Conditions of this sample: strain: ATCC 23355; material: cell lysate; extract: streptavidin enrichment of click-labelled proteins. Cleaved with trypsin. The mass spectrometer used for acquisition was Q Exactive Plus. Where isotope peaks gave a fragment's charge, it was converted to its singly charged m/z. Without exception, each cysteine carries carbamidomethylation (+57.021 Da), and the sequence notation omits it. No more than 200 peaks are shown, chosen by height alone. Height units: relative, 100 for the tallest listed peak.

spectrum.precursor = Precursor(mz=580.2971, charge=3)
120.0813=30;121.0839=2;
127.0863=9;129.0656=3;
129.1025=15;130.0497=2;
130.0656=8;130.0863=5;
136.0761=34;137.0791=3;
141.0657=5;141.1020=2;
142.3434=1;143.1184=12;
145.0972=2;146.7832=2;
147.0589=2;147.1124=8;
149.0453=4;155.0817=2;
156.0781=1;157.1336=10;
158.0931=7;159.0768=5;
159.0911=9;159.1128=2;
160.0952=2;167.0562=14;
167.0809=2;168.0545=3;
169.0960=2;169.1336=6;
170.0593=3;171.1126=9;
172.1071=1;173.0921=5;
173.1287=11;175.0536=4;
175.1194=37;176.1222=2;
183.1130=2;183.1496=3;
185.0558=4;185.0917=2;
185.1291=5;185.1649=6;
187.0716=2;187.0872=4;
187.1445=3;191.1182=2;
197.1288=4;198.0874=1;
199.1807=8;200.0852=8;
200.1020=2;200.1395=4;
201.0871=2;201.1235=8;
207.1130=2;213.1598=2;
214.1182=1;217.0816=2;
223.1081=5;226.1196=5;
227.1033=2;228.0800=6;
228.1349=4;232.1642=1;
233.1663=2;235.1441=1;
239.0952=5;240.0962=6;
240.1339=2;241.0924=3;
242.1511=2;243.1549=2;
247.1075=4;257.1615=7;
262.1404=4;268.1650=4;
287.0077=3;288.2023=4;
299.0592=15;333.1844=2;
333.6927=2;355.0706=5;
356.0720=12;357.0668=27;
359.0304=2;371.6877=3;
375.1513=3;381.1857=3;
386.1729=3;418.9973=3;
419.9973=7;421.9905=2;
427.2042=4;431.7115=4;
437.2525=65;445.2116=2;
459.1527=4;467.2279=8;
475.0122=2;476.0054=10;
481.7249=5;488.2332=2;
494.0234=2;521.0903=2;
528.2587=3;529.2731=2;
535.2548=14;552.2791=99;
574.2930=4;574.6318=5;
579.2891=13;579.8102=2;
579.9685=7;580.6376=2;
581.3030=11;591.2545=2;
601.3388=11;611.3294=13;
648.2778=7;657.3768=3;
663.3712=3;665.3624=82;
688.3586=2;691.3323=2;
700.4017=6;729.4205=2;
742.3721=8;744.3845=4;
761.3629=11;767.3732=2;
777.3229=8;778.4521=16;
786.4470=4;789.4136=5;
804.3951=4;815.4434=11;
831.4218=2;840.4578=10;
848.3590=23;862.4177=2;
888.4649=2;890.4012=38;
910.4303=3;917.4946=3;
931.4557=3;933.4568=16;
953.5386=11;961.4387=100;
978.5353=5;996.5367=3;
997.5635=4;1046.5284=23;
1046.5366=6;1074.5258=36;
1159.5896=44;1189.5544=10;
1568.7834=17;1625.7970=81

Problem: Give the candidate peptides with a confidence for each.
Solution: IGGDRFDEAIIN[+0.9840]YVR - 99%

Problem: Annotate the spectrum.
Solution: 120.0813 immonium F | 121.0839 immonium F iso1 | 136.0761 immonium Y | 137.0791 immonium Y iso1 | 143.1184 a2 | 157.1336 internal AI-CO | 158.0931 y1-NH3 | 171.1126 b2 | 173.0921 internal EA-CO | 175.1194 y1 | 176.1222 y1 iso1 | 185.1291 internal AI | 200.1395 a3 | 201.0871 internal EA | 228.1349 b3 | 257.1615 y2-NH3 | 333.1844 y5(2+) | 381.1857 b7(2+) | 437.2525 y3 | 535.2548 y4-NH3 | 552.2791 y4 | 574.2930 precursor-H2O(3+) | 574.6318 precursor-H2O(3+) iso1 | 665.3624 y5 | 761.3629 b7 | 778.4521 y6 | 804.3951 y14-H2O(2+) | 890.4012 b8 | 961.4387 b9 | 978.5353 y8 | 1046.5284 a10 | 1074.5258 b10 | 1568.7834 y13 | 1625.7970 y14

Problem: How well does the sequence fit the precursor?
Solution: Against the calculated m/z of 580.2968, the error is +0.5 ppm.

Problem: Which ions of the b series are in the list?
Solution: b2, b3, b7, b8, b9 and b10.

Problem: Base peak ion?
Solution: The m/z 961.4387 peak is b9, meaning the first 9 residues (IGGDRFDEA), charge 1+.

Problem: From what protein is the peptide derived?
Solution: Cell shape-determining protein MreB (mreB, A0A0M3F3W6), residues 189 to 203; the same sequence is also encoded elsewhere (other genes: 1).